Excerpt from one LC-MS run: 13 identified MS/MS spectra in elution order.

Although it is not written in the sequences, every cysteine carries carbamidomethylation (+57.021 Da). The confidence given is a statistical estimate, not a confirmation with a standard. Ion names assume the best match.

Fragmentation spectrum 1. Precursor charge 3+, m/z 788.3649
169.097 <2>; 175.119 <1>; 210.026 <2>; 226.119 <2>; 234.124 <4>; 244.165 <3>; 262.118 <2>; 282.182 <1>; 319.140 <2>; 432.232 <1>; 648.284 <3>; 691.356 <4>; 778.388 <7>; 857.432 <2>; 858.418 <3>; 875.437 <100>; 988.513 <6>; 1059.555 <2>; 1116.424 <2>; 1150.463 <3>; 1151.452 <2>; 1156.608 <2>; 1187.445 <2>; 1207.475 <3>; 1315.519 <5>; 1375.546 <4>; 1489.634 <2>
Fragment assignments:
m/z 169.10: int(PA)
m/z 175.12: y1
m/z 226.12: int(GPA)
m/z 282.18: int(PAL)
m/z 432.23: y3
m/z 648.28: b6
m/z 691.36: y6
m/z 778.39: y7
m/z 857.43: y8-H2O
m/z 858.42: y17²⁺
m/z 875.44: y8
m/z 988.51: y9
m/z 1059.56: y10
m/z 1150.46: b11
m/z 1156.61: y11
m/z 1207.48: b12
m/z 1375.55: b14
Leading candidate: SSSKEESENGDGPALPSSATWAR 90%
Error: +2.4 ppm
Explained intensity: 86%
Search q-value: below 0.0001
Protein: General negative regulator of transcription subunit 4 (SMACR_00657, A0A8S9A001)
Residues whose order the peaks leave open: S1-E6, S7-D11, S18-T20, W21-A22

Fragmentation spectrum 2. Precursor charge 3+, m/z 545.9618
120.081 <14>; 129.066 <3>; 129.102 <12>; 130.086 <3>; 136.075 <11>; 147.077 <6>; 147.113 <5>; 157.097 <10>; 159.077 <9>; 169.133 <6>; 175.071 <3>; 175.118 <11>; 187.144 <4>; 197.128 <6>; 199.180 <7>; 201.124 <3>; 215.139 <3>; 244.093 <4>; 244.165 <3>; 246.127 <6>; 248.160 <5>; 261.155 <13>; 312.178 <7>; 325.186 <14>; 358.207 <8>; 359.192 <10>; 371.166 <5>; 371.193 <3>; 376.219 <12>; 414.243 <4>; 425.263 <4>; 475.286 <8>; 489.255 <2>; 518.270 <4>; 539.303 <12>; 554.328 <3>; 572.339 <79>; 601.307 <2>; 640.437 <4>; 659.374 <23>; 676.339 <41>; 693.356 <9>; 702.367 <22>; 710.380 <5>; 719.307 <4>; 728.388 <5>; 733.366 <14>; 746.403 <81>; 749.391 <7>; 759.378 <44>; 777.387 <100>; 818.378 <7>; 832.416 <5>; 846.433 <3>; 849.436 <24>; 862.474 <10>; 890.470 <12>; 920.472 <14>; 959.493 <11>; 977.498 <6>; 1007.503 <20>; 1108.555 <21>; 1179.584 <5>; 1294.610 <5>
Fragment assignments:
m/z 120.08: imm F
m/z 129.10: y1-H2O
m/z 130.09: y1-NH3
m/z 147.08: int(SS-CO)
m/z 147.11: y1
m/z 159.08: b2
m/z 169.13: int(PV-CO)
m/z 175.07: int(SS)
m/z 187.14: int(TI-CO)
m/z 197.13: int(PV)
m/z 201.12: int(IS)
m/z 215.14: int(TI)
m/z 248.16: y2
m/z 325.19: int(PVQ)
m/z 358.21: y3-H2O
m/z 359.19: y3-NH3
m/z 371.19: int(SSPV)
m/z 376.22: y3
m/z 414.24: b4
m/z 475.29: y4
m/z 489.26: b9²⁺
m/z 518.27: int(VRFD)
m/z 554.33: y5-H2O
m/z 572.34: y5
m/z 659.37: y6
m/z 676.34: b6
m/z 728.39: y7-H2O
m/z 746.40: y7
m/z 749.39: a7
m/z 759.38: b7-H2O
m/z 777.39: b7
m/z 862.47: a8
m/z 890.47: b8
m/z 959.49: b9-H2O
m/z 977.50: b9
Leading candidate: SAVRFDTISSPVQTK 99%
Error: +0.5 ppm
Explained intensity: 69%
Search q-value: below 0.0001
Protein: SMODS and SLOG-associating 2TM effector domain-containing protein (SMACR_07362, A0A8S8ZNQ6)
Residues whose order the peaks leave open: S1-A2, V3-R4, F5-D6

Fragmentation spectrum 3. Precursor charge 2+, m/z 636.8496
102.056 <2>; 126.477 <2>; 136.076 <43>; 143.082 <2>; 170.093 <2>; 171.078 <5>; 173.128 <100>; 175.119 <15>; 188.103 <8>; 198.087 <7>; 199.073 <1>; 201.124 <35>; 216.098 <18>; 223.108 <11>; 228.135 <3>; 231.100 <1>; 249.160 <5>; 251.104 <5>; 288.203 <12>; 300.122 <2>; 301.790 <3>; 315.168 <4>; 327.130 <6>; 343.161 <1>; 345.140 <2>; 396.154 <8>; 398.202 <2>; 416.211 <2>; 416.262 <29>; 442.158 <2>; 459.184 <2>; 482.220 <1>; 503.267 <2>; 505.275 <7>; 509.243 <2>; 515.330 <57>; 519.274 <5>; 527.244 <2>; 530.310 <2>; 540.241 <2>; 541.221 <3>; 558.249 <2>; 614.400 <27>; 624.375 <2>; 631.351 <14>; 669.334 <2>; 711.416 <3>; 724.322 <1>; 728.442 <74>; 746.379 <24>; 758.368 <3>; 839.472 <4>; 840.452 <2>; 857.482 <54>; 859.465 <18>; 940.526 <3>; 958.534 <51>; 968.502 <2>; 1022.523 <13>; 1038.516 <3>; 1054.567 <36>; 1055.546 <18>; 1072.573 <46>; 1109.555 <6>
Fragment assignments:
m/z 102.06: imm E
m/z 173.13: a2
m/z 175.12: y1
m/z 188.10: int(NT-CO)
m/z 198.09: int(NT-H2O)
m/z 201.12: b2
m/z 216.10: int(NT)
m/z 228.14: int(LN)
m/z 231.10: int(TE)
m/z 288.20: y2
m/z 315.17: b3
m/z 327.13: int(NTE-H2O)
m/z 343.16: int(ENV)
m/z 345.14: int(NTE)
m/z 398.20: b4-H2O
m/z 416.21: b4
m/z 416.26: y3
m/z 459.18: int(NTEN)
m/z 515.33: y4
m/z 527.24: b5-H2O
m/z 614.40: y5
m/z 711.42: y6-NH3
m/z 728.44: y6
m/z 758.37: b7
m/z 839.47: y7-H2O
m/z 840.45: y7-NH3
m/z 857.48: y7
m/z 940.53: y8-H2O
m/z 958.53: y8
m/z 1054.57: y9-H2O
m/z 1055.55: y9-NH3
m/z 1072.57: y9
Leading candidate: SLNTENVVQLR 99%
Error: +1.0 ppm
Explained intensity: 76%
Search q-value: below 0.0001
Protein: Hypercellular protein HypA (SMACR_06618, A0A8S8ZIF0)
Residues whose order the peaks leave open: S1-L2

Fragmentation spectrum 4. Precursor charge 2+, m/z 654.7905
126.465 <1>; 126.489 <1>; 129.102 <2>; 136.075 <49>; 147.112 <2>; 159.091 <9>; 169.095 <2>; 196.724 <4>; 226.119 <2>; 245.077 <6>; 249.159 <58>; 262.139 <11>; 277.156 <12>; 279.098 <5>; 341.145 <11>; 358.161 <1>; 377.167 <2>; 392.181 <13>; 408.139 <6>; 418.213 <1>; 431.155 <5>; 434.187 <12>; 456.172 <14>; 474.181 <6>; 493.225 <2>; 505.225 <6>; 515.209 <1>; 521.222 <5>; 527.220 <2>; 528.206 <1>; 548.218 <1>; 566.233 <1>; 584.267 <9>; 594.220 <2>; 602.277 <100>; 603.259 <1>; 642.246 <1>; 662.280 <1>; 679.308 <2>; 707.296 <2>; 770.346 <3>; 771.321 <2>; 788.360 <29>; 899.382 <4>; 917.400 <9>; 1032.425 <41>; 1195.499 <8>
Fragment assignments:
m/z 129.10: y1-H2O
m/z 136.08: imm Y
m/z 147.11: y1
m/z 159.09: imm W
m/z 169.10: int(PA)
m/z 226.12: int(PAG)
m/z 245.08: int(DE)
m/z 249.16: a2
m/z 262.14: y2
m/z 277.16: b2
m/z 279.10: int(YD)
m/z 341.15: int(PAGD)
m/z 377.17: y3
m/z 392.18: b3
m/z 408.14: int(YDE)
m/z 431.16: int(DEW)
m/z 434.19: y4
m/z 456.17: int(PAGDD)
m/z 493.23: a4
m/z 505.23: y5
m/z 521.22: b4
m/z 528.21: int(DEWP)
m/z 584.27: y6-H2O
m/z 594.22: int(YDEW)
m/z 602.28: y6
m/z 679.31: a5
m/z 707.30: b5
m/z 770.35: y7-H2O
m/z 788.36: y7
m/z 899.38: y8-H2O
m/z 917.40: y8
m/z 1032.43: y9
m/z 1195.50: y10
Leading candidate: LYDEWPAGDDK 99%
Error: -0.4 ppm
Explained intensity: 95%
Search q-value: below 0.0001
Protein: 26S proteasome regulatory subunit RPN1 (SMACR_04798, A0A8S9A7L0)
Residues whose order the peaks leave open: none

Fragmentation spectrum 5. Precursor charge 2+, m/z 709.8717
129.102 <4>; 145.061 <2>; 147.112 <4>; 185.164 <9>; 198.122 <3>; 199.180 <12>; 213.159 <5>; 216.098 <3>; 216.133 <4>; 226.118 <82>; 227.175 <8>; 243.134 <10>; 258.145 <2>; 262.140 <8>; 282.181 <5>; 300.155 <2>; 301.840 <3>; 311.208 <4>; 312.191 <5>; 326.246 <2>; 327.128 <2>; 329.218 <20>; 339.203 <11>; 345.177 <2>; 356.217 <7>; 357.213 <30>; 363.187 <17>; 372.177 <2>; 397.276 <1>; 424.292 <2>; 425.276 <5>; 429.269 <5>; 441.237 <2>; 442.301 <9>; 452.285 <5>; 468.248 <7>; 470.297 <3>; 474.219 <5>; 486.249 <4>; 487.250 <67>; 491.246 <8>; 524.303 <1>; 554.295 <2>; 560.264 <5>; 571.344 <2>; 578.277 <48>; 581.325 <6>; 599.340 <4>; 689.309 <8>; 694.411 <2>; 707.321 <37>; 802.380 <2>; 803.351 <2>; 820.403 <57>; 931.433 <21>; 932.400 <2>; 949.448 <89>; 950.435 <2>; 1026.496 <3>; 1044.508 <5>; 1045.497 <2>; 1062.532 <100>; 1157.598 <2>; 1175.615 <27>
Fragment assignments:
m/z 129.10: y1-H2O
m/z 145.06: b2
m/z 147.11: y1
m/z 185.16: int(VI-CO)
m/z 199.18: int(IL-CO)
m/z 213.16: int(VI)
m/z 216.10: int(SQ)
m/z 216.13: a3
m/z 226.12: b3-H2O
m/z 227.18: int(IL)
m/z 243.13: int(LE)
m/z 262.14: y2
m/z 326.25: int(VIL)
m/z 329.22: a4
m/z 339.20: b4-H2O
m/z 345.18: y3-H2O
m/z 356.22: int(ILE)
m/z 357.21: b4
m/z 363.19: y3
m/z 372.18: int(ELE)
m/z 442.30: a5
m/z 452.29: b5-H2O
m/z 470.30: b5
m/z 474.22: y4-NH3
m/z 491.25: y4
m/z 560.26: y5-H2O
m/z 571.34: a6
m/z 578.28: y5
m/z 581.33: b6-H2O
m/z 599.34: b6
m/z 689.31: y6-H2O
m/z 694.41: b7-H2O
m/z 707.32: y6
m/z 820.40: y7
m/z 931.43: y8-H2O
m/z 949.45: y8
m/z 1045.50: y9-NH3
m/z 1062.53: y9
m/z 1157.60: b11
m/z 1175.62: y10
Leading candidate: GSVILELESQTDK 99%
Error: -0.8 ppm
Explained intensity: 83%
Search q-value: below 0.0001
Protein: Leukotriene A(4) hydrolase (SMACR_06601, A0A8S9A0U2)
Residues whose order the peaks leave open: G1-S2

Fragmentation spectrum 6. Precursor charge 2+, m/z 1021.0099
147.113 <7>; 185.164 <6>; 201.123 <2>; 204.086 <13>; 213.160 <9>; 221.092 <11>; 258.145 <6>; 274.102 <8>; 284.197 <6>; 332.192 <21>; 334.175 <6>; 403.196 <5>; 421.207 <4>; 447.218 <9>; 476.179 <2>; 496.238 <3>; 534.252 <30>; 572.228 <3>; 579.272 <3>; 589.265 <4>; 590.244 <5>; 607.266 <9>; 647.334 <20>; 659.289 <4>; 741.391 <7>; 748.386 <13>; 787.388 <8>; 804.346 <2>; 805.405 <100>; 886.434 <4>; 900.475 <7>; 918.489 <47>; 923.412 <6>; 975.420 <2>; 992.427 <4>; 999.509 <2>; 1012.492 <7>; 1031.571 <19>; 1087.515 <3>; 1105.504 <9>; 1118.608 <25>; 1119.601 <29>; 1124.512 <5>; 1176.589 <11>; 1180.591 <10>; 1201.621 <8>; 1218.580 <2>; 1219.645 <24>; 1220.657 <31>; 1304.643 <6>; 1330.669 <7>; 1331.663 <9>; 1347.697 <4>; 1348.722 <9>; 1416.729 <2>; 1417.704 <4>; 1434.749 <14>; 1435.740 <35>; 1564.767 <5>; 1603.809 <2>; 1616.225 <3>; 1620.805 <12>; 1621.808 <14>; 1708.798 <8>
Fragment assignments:
m/z 147.11: y1
m/z 201.12: int(LS)
m/z 221.09: b2
m/z 258.15: y2-NH3
m/z 274.10: int(SGE)
m/z 284.20: int(LIG)
m/z 332.19: y3
m/z 334.18: b3
m/z 403.20: b4-H2O
m/z 421.21: b4
m/z 447.22: y4
m/z 534.25: y5
m/z 579.27: a6
m/z 589.27: b6-H2O
m/z 607.27: b6
m/z 647.33: y6
m/z 748.39: y7
m/z 787.39: y8-H2O
m/z 804.35: b8-H2O
m/z 805.41: y8
m/z 900.48: y9-H2O
m/z 918.49: y9
m/z 923.41: b9
m/z 992.43: b10-H2O
m/z 1012.49: prec-NH3²⁺
m/z 1031.57: y10
m/z 1105.50: b11-H2O
m/z 1118.61: y11
m/z 1218.58: b12-H2O
m/z 1219.65: y12
m/z 1220.66: y12 M+1
m/z 1330.67: y13-NH3
m/z 1331.66: y13-NH3 M+1
m/z 1347.70: y13
m/z 1416.73: y14-H2O
m/z 1417.70: y14-NH3
m/z 1434.75: y14
m/z 1620.81: y16
m/z 1621.81: y16 M+1
Leading candidate: YGLSGESQTSLIGTLSDGQK 99%
Error: +2.0 ppm
Explained intensity: 73%
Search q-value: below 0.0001
Protein: ABC transporter domain-containing protein (SMACR_05099, A0A8S8ZWU8)
Residues whose order the peaks leave open: Y1-G2, G5-E6, G18-Q19

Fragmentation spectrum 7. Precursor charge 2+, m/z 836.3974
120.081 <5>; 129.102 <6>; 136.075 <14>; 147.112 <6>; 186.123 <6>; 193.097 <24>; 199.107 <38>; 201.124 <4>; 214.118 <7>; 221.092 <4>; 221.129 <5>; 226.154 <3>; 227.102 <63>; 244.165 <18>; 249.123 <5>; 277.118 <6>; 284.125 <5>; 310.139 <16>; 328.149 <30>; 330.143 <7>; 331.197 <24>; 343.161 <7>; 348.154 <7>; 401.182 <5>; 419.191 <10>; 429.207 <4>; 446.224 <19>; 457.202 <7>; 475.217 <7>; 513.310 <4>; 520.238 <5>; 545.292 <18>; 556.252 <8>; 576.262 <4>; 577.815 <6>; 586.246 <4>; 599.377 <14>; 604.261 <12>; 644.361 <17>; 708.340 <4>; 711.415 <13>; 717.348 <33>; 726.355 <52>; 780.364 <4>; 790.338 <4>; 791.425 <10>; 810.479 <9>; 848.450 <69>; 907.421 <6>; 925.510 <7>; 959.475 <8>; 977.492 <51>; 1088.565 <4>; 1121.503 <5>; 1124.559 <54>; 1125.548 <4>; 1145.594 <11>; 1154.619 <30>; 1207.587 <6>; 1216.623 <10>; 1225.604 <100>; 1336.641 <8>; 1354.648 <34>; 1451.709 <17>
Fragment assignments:
m/z 120.08: imm F
m/z 129.10: y1-H2O
m/z 136.08: imm Y
m/z 147.11: y1
m/z 193.10: a2
m/z 199.11: int(PE-CO)
m/z 221.09: b2
m/z 221.13: int(TF-CO)
m/z 226.15: y2-H2O
m/z 227.10: int(PE)
m/z 244.17: y2
m/z 249.12: int(TF)
m/z 277.12: int(FE)
m/z 310.14: int(PET-H2O)
m/z 328.15: int(PET)
m/z 331.20: y3
m/z 446.22: y4
m/z 475.22: int(PETF)
m/z 545.29: y5
m/z 604.26: int(PETFE)
m/z 644.36: y6
m/z 717.35: y13-H2O²⁺
m/z 726.36: y13²⁺
m/z 791.43: y7
m/z 848.45: y8
m/z 959.48: y9-H2O
m/z 977.49: y9
m/z 1124.56: y10
m/z 1207.59: y11-H2O
m/z 1225.60: y11
m/z 1336.64: y12-H2O
m/z 1354.65: y12
m/z 1451.71: y13
Leading candidate: GYPETFEGFVVDSPK 99%
Error: -1.5 ppm
Explained intensity: 78%
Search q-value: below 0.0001
Protein: alcohol dehydrogenase (NADP(+)) (SMACR_03462, A0A8S8ZXN4)
Residues whose order the peaks leave open: G1-Y2
Likely also present: NVELAGYDVPTPIQR, charge 2, m/z 836.44; its peaks: b2 214.12, b3 343.16, y4 513.31, y6 711.42, y7 810.48, y8 925.51, y9 1088.57, y10 1145.59, y11 1216.62

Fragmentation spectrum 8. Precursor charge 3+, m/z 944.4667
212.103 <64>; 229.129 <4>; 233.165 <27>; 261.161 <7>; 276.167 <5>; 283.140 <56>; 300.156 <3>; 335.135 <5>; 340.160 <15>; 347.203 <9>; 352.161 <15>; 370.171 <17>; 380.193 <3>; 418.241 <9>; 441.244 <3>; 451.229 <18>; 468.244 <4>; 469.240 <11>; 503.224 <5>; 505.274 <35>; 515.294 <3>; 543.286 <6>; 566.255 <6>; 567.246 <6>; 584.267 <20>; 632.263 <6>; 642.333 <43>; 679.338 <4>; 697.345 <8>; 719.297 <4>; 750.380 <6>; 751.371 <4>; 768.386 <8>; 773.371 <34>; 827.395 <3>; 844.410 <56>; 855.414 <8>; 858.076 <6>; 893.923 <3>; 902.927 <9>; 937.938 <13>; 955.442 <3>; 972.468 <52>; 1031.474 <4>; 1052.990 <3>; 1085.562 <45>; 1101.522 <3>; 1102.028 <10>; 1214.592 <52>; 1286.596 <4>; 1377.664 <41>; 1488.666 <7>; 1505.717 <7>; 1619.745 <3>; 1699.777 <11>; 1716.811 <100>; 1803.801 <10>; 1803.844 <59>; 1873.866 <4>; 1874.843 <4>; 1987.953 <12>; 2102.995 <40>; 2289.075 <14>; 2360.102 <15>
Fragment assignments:
m/z 212.10: int(PN)
m/z 233.17: a2
m/z 261.16: b2
m/z 276.17: y2
m/z 283.14: int(PNA)
m/z 300.16: int(DLA)
m/z 340.16: int(PNQ)
m/z 347.20: y3
m/z 370.17: int(PNAS)
m/z 418.24: y4
m/z 469.24: int(PNASV)
m/z 503.22: int(PNQY)
m/z 505.27: y5
m/z 515.29: a5
m/z 543.29: b5
m/z 584.27: int(PNASVD)
m/z 632.26: int(PNQYE)
m/z 642.33: y6
m/z 773.37: y7
m/z 827.40: b8-NH3
m/z 844.41: b8
m/z 893.92: y16-NH3²⁺
m/z 937.94: y17²⁺
m/z 955.44: y9-NH3
m/z 972.47: y9
m/z 1085.56: y10
m/z 1101.52: y20²⁺
m/z 1214.59: y11
m/z 1377.66: y12
m/z 1505.72: y13
m/z 1619.75: y14
m/z 1699.78: y15-NH3
m/z 1716.81: y15
m/z 1803.84: y16
m/z 1987.95: b18
m/z 2103.00: y19
m/z 2289.08: y21
m/z 2360.10: y22
Leading candidate: LFPNASVDLASPNQYELQAMHSAATR 99%
Error: +2.6 ppm
Explained intensity: 84%
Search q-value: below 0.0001
Protein: Carbohydrate kinase PfkB domain-containing protein (SMACR_00402, A0A8S8ZP86)
Residues whose order the peaks leave open: L1-F2, P3-N4, T25-R26

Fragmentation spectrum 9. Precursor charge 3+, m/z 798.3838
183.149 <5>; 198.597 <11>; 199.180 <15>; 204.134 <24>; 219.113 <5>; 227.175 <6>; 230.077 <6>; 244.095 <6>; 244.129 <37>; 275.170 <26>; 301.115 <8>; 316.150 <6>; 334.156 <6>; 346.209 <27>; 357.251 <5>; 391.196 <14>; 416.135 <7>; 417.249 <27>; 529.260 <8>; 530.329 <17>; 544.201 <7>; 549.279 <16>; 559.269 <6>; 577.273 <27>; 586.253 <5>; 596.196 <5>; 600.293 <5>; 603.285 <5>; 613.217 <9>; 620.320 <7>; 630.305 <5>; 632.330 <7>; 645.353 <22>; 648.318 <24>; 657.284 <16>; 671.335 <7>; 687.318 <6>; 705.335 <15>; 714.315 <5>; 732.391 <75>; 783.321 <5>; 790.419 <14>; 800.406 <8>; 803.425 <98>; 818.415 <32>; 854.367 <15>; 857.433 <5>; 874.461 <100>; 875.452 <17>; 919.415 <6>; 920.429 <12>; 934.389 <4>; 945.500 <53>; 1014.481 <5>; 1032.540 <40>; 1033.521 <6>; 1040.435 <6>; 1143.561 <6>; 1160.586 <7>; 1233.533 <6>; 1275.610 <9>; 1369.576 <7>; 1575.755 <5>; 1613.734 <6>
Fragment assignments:
m/z 204.13: y2
m/z 230.08: int(GGD)
m/z 244.10: int(DQ)
m/z 244.13: b3
m/z 275.17: y3
m/z 301.12: int(GGDA)
m/z 316.15: int(SDI)
m/z 334.16: int(FW)
m/z 346.21: y4
m/z 391.20: b4
m/z 417.25: y5
m/z 530.33: y6
m/z 549.28: a5
m/z 559.27: b5-H2O
m/z 577.27: b5
m/z 620.32: a6
m/z 630.31: b6-H2O
m/z 645.35: y7
m/z 648.32: b6
m/z 687.32: b7-H2O
m/z 705.34: b7
m/z 732.39: y8
m/z 790.42: a8
m/z 800.41: b8-H2O
m/z 803.43: y9
m/z 818.42: b8
m/z 857.43: b9-H2O
m/z 874.46: y10
m/z 875.45: b9
m/z 945.50: y11
m/z 1032.54: y12
m/z 1143.56: y13-NH3
m/z 1160.59: y13
m/z 1233.53: b13
m/z 1275.61: y14
m/z 1575.76: y18
Leading candidate: SGVFWAGIGGDADQSAAASDIAAAGK 99%
Error: +0.0 ppm
Explained intensity: 80%
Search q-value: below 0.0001
Protein: Ecp2 effector protein domain-containing protein (SMACR_05936, A0A8S8ZFE1)
Residues whose order the peaks leave open: S1-V3, G10-A12, G25-K26

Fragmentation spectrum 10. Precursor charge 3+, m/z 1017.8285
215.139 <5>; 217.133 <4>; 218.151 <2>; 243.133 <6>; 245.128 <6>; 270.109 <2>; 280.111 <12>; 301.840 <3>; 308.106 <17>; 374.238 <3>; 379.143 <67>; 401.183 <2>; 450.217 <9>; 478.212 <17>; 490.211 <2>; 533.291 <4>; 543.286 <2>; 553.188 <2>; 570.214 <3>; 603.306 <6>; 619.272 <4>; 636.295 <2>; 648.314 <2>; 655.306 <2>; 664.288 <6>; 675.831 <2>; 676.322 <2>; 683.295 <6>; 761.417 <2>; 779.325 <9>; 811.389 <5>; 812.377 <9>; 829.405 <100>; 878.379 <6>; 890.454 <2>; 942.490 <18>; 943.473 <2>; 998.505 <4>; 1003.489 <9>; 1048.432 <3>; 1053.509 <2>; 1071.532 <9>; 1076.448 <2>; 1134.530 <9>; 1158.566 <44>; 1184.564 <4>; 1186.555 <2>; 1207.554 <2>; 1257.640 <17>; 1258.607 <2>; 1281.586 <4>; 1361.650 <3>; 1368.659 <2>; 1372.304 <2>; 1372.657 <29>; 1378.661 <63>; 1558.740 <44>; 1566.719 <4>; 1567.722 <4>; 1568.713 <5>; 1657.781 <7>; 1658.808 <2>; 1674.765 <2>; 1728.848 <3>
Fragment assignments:
m/z 215.14: a2
m/z 218.15: y2
m/z 243.13: b2
m/z 450.22: b8²⁺
m/z 533.29: y5
m/z 648.31: y6
m/z 761.42: y7
m/z 998.51: b9
m/z 1003.49: y9
m/z 1134.53: y10
m/z 1184.56: b11
m/z 1281.59: y11
m/z 1361.65: y12-NH3
m/z 1368.66: b13-H2O
m/z 1378.66: y12
m/z 1566.72: y14
m/z 1567.72: y14 M+1
m/z 1568.71: y14 M+2
Leading candidate: ELVDGQKEVGETTVGMPFMNQLDSDIAK 90%
Error: +2.0 ppm
Explained intensity: 22%
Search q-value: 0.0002
Protein: G domain-containing protein (SMACR_05289, A0A8S8ZJY5)
Residues whose order the peaks leave open: E1-L2, V3-E8, G10-E11, T12-V14, G15-M16, N20-Q21, S24-I26, A27-K28
Likely also present: CFAVWDVSEIPENDNLK, charge 2, m/z 1018.47; its peaks: b2 308.11, y3 374.24, b3 379.14, b4 478.21, y5 603.31, b5 664.29, y7 829.41, b7 878.38, y8 942.49, y12 1372.66

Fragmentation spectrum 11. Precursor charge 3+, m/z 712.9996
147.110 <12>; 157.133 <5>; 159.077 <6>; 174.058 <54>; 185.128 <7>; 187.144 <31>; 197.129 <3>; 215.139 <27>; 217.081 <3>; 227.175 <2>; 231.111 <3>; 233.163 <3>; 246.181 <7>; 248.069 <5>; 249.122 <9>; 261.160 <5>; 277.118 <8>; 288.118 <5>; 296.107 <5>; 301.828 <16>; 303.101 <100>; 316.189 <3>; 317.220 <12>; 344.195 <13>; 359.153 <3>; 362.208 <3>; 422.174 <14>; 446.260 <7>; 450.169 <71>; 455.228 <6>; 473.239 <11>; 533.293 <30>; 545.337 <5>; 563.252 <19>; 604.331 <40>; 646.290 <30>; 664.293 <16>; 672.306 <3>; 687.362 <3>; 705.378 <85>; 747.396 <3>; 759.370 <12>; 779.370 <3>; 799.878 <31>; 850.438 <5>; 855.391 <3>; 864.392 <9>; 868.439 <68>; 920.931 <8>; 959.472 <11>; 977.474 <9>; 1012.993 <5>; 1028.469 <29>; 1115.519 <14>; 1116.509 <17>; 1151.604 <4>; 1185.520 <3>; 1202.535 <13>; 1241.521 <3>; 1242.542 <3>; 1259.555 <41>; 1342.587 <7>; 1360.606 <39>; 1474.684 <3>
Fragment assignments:
m/z 147.11: y1
m/z 159.08: int(TG)
m/z 174.06: b1
m/z 187.14: int(LT-CO)
m/z 197.13: int(LT-H2O)
m/z 215.14: int(LT)
m/z 217.08: int(SE)
m/z 233.16: int(FL-CO)
m/z 246.18: y2
m/z 248.07: int(SC)
m/z 249.12: int(EF-CO)
m/z 261.16: int(FL)
m/z 277.12: int(EF)
m/z 288.12: int(ASE)
m/z 303.10: b2
m/z 316.19: int(TLT)
m/z 317.22: y3
m/z 344.20: int(FLT-H2O)
m/z 359.15: int(ASEA)
m/z 362.21: int(FLT)
m/z 422.17: a3
m/z 446.26: y4
m/z 450.17: b3
m/z 533.29: y5
m/z 563.25: b4
m/z 604.33: y6
m/z 646.29: b5-H2O
m/z 664.29: b5
m/z 687.36: y7-H2O
m/z 705.38: y7
m/z 759.37: b6-H2O
m/z 850.44: y8-H2O
m/z 868.44: y8
m/z 1028.47: y9
m/z 1185.52: y11-NH3
m/z 1202.54: y11
m/z 1242.54: y12-NH3
m/z 1259.56: y12
m/z 1342.59: y13-H2O
m/z 1360.61: y13
Leading candidate: [Acetyl]-MEFLTLTGSSCYTASEAVK 99%
Error: +0.7 ppm
Explained intensity: 82%
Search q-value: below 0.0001
Protein: Phosphoribosylformylglycinamidine synthase (SMACR_03769, A0A8S8ZIR4)
Residues whose order the peaks leave open: none

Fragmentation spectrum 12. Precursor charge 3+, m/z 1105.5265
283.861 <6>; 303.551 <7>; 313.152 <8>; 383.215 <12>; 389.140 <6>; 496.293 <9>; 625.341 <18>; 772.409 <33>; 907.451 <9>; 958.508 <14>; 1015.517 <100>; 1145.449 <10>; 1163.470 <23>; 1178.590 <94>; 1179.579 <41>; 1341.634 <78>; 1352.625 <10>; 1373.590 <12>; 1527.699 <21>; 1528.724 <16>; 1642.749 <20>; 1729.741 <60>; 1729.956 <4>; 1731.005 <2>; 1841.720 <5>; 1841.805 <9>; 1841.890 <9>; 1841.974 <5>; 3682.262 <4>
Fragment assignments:
m/z 313.15: b4
m/z 383.22: y3
m/z 496.29: y4
m/z 625.34: y5
m/z 772.41: y6
m/z 958.51: y8
m/z 1015.52: y9
m/z 1163.47: b12
m/z 1178.59: y10
m/z 1341.63: y11
m/z 1642.75: y13
Leading candidate: GPASADYDTDLGPLVLSDWYYGSVFEIAHR 90%
Error: +0.3 ppm
Explained intensity: 63%
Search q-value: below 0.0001
Protein: laccase (SMACR_08663, A0A8S8ZMV0)
Residues whose order the peaks leave open: G1-S4, A5-G12, P13-S17, D18-W19, S23-V24, A28-R30

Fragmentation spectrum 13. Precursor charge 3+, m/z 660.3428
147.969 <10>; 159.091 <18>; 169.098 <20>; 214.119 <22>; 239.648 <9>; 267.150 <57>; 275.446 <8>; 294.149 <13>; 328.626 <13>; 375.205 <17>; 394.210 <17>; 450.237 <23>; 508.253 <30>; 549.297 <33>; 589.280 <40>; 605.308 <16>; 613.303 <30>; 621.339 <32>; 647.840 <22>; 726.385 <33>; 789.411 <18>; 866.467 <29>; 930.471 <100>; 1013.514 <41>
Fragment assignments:
m/z 169.10: int(PA)
m/z 214.12: int(VN)
m/z 267.15: a2
m/z 294.15: y2
m/z 375.21: y3-H2O
m/z 394.21: b3
m/z 450.24: y4
m/z 508.25: b4
m/z 613.30: y5
m/z 621.34: b5
m/z 726.39: y6
m/z 930.47: y8
m/z 1013.51: y9-CH4SO
Leading candidate: FFVNIPAIM[Oxidation]GFLYGVM[Oxidation]K 99%
Error: -1.6 ppm
Explained intensity: 67%
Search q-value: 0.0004
Protein: Phosphatidylinositol transfer protein SFH5 (SMACR_03640, A0A8S8ZAY3)
Residues whose order the peaks leave open: F1-V3, P6-M9, G10-F11, G14-V15, M16-K17

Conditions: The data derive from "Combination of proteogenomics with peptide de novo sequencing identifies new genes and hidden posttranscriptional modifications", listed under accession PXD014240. Biological source: Sordaria macrospora. Experimental condition: strain: R19027 (wild type); genotype: wild type; genome: PRJNA391581; material: mycelium; time: 7 days; medium: BMM liquid medium; method: trypsin digestion, pH 8. Enzyme: trypsin.